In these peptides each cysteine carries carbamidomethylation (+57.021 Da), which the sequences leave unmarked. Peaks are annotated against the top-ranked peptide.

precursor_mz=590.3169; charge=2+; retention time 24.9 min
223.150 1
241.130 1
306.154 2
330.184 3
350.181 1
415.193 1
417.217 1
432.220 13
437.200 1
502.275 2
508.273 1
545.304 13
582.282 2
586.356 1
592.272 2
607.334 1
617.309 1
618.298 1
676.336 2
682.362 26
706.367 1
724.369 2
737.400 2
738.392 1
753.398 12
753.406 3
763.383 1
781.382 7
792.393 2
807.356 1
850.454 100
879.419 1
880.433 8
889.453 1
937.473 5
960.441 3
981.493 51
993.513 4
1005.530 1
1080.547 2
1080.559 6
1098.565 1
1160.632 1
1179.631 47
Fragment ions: 306.154 = int. PAH, 330.184 = b3+, 415.193 = y4-NH3+, 417.217 = y8-NH3++, 432.220 = y4+, 545.304 = y5+, 682.362 = y6+, 753.398 = y7+, 850.454 = y8+, 981.493 = y9+, 1080.559 = y10+, 1179.631 = precursor+
Hits:
  VVMPAHIGAER (confident, 99%)
Modifications: none | Elemental formula: C51H86N16O14S | Calculated mass: 1178.6230 Da | Precursor mass error: -3.2 ppm | Matched intensity: 80% | Backbone bonds with an ion: 7 of 10 | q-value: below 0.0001 | Source protein: Potassium channel protein (CCNA_01688, A0A0H3CA15) | Position in protein: 233-243 | Taxon: Caulobacter vibrioides
Apparently also in the isolation window: GKLSSIMGDAAK (2+, m/z 589.31): 586.356 = b6+, 592.272 = y6+, 792.393 = y8+, 879.419 = y9+

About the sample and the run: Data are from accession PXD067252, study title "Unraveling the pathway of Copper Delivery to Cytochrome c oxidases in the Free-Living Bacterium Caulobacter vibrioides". The specimen is from Caulobacter vibrioides NA1000. Conditions of this sample: strain: NA1000; material: whole cells. The proteins had been digested by trypsin. Recorded on timsTOF Pro.